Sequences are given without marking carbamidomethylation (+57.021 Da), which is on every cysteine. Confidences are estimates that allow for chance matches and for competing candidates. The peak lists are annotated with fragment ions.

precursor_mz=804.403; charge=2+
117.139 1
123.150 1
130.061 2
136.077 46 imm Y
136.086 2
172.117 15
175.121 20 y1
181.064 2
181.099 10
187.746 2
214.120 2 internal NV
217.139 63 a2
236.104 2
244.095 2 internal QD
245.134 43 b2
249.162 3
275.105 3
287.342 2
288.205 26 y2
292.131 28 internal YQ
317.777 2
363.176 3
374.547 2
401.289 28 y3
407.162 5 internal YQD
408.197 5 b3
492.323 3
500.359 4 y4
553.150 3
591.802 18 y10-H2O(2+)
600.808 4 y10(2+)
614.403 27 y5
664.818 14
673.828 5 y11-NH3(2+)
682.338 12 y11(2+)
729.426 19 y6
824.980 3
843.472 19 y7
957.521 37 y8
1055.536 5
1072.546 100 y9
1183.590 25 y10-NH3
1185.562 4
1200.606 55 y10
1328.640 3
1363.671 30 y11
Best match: MLYQDNNDNVILR
Confidence: very strong
Lower-ranked matches: none found
Modified residues: none | Bond coverage: 11 of 12 | Protein's organism: Homo sapiens | Measured neutral mass: 1606.791 Da | Stretches of unproven order: M1-L2

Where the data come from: Sample origin: Homo sapiens. Acquired with HCD fragmentation.